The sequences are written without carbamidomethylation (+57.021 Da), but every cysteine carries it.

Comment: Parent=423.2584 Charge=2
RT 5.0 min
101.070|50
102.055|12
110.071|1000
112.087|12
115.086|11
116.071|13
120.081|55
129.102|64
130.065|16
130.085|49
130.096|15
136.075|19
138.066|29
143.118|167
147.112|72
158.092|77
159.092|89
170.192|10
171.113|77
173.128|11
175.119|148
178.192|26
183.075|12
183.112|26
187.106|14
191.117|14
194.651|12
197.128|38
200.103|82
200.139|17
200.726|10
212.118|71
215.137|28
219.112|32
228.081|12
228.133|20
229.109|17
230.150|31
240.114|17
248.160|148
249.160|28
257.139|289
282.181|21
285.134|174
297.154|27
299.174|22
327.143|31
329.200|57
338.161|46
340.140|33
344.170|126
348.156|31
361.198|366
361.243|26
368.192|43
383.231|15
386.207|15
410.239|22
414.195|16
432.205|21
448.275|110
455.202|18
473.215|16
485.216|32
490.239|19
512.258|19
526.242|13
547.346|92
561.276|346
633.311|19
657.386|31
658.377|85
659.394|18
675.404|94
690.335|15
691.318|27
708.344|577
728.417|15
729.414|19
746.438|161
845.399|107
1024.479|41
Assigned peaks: 147.112 y1 +K | 248.160 y2 +T | 361.243 y3 +I | 448.275 y4 +S | 547.346 y5 +V | 675.404 y6 +Q | 746.438 y7 +A | 171.113 b2 +VA | 299.174 b3 +Q | 129.102 y1-H2O | 130.085 y1-NH3 | 230.150 y2-H2O | 657.386 y6-H2O | 658.377 y6-NH3 | 329.200 y6-H2O++ | 729.414 y7-NH3 | 143.118 a2 | 101.070 imm. Q
Proposed peptides:
- VAQVSITK (prob. 99%)
Formula: C37H68N10O12
Calculated monoisotopic mass: 844.5018 Da
Intensity explained: 23%
Bonds covered: 7 of 7
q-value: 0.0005
Observed mass: 844.502 Da
Residues the ladder does not order: none

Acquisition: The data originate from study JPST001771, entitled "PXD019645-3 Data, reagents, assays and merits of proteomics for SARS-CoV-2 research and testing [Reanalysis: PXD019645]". Conditions of this sample: material: cells. Digestion was done with trypsin. Instrument: Orbitrap Fusion Lumos.